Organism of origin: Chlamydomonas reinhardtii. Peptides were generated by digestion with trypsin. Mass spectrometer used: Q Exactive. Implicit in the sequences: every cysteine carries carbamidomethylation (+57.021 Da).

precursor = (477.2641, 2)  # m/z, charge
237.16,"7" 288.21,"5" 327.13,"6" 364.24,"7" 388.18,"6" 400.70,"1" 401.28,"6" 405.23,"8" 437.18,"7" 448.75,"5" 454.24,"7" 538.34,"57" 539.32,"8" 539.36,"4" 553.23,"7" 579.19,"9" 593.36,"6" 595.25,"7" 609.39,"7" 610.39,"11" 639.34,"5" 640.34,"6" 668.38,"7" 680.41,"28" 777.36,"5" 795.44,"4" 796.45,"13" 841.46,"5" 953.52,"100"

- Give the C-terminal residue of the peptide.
  Arginine, R.

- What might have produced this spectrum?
  GTDAAHILR
Certainty: firm, 99%

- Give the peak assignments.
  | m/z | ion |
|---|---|
| 538.34 | y4 |
| 680.41 | y6 |
| 609.39 | y5 |
| 553.23 | b6 |
| 401.28 | y3 |
| 327.13 | b4-H2O |
| 288.21 | y2 |
| 448.75 | y8++ |
| 795.44 | y7 |